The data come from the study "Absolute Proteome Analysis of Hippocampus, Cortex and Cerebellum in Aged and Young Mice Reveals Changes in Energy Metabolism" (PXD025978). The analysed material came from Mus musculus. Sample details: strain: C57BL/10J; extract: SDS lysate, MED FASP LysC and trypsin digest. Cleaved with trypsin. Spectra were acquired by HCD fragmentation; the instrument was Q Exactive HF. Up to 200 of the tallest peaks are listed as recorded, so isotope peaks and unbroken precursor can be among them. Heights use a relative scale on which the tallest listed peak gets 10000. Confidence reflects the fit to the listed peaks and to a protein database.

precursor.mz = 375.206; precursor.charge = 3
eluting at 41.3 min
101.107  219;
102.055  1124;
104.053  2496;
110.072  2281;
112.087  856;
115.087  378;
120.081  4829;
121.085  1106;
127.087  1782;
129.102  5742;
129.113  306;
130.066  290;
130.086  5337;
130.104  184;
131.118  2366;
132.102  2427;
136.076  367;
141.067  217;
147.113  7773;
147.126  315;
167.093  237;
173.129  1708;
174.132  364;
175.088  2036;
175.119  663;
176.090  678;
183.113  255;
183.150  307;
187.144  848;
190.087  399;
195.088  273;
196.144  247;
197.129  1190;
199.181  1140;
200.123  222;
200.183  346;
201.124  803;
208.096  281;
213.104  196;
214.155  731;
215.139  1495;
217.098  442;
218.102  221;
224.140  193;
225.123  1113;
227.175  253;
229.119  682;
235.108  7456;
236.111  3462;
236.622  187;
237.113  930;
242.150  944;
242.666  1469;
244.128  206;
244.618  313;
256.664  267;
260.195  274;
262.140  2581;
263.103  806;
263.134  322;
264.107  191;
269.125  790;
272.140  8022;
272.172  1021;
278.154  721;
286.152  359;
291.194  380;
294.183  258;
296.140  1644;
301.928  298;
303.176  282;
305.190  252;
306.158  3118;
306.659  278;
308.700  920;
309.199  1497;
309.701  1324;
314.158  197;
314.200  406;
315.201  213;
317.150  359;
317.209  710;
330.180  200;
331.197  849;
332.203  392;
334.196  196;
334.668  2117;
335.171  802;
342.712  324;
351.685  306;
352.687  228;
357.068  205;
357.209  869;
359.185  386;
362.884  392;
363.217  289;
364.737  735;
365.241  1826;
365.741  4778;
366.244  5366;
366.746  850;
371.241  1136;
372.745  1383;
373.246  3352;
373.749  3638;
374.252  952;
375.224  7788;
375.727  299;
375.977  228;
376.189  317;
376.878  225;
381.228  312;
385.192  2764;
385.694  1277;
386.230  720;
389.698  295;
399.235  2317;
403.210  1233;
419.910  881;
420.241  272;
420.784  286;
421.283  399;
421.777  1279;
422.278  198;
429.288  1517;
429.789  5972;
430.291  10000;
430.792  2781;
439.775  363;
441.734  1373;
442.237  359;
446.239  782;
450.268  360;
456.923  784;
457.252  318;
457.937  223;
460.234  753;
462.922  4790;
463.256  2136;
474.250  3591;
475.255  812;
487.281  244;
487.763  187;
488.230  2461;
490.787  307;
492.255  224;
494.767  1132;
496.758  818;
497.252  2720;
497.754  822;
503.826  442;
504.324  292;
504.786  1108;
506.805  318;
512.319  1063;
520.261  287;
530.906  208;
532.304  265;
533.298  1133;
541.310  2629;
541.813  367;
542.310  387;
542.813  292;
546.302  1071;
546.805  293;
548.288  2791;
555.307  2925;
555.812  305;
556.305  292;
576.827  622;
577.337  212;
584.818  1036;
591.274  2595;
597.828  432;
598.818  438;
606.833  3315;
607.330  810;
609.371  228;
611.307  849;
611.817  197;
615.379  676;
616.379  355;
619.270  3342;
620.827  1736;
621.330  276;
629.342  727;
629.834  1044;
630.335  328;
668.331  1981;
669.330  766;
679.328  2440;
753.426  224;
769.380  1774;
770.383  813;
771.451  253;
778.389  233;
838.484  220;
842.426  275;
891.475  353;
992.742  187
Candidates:
1. LQLTGHAMPR, probability 0.99
Elemental formula: C48H82N16O13S
Calculated monoisotopic mass: 1122.5968 Da
Explained intensity: 16%
Bond coverage: 8 of 9
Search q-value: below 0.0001
Protein: Stromal interaction molecule 1 (Stim1, P70302)
Location: 157-166
Taxon: Mus musculus
Annotation: 104.053 is immonium M | 110.072 is immonium H | 112.087 is immonium R-NH3 | 129.113 is immonium R | 175.119 is y1 | 214.155 is a2 | 224.140 is b2-H2O | 225.123 is b2-NH3 | 242.150 is b2 | 272.172 is y2 | 306.158 is y5++ | 306.659 is y5++ iso1 | 334.668 is y6++ | 335.171 is y6++ iso1 | 385.192 is y7++ | 385.694 is y7++ iso1 | 403.210 is y3 | 441.734 is y8++ | 442.237 is y8++ iso1 | 474.250 is y4 | 475.255 is y4 iso1 | 496.758 is y9-H2O++ | 497.252 is y9-NH3++ | 497.754 is y9-NH3++ iso1 | 611.307 is y5 | 668.331 is y6 | 669.330 is y6 iso1 | 769.380 is y7 | 770.383 is y7 iso1